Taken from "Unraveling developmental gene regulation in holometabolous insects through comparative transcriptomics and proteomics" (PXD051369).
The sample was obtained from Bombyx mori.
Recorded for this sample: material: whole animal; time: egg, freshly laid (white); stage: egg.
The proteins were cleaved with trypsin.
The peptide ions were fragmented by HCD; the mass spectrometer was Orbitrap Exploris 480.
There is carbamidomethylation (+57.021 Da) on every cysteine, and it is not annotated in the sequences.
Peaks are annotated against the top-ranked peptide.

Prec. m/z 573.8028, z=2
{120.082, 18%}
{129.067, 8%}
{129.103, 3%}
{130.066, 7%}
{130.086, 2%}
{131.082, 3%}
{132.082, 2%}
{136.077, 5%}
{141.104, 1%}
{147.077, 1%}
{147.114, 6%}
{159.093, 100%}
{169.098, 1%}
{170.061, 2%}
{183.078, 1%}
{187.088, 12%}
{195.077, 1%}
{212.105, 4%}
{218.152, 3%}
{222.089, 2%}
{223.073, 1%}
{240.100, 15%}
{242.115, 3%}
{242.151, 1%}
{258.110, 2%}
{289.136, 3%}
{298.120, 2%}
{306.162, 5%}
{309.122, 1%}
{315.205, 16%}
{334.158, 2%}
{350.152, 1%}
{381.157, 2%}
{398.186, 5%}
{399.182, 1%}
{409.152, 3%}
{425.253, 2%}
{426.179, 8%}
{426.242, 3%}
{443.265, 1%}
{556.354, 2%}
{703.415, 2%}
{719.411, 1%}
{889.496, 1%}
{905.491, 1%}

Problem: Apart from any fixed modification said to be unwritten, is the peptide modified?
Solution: Negative.

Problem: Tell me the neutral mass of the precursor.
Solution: 1145.591 Da, where the mass equals 2 times (m/z − 1.00728).

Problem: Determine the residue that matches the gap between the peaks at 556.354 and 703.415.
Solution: The residue mass of phenylalanine (F) is 147.068, which matches the gap of 147.061.

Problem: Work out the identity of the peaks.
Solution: 147.11 [y1 +K], 218.15 [y2 +A], 315.21 [y3 +P], 443.27 [y4 +Q], 556.35 [y5 +L], 703.42 [y6 +F], 889.50 [y7 +W], 258.11 [b2 +EQ], 129.10 [y1-H2O], 130.09 [y1-NH3], 425.25 [y4-H2O], 426.24 [y4-NH3], 240.10 [b2-H2O], 426.18 [b3-H2O], 141.10 [PA-CO internal], 169.10 [PA internal], 242.15 [LQ internal], 306.16 [WF-CO internal], 334.16 [WF internal], 120.08 [immonium F], 159.09 [immonium W]

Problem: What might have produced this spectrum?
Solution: EQWFLQPAK
Reliability: 0.99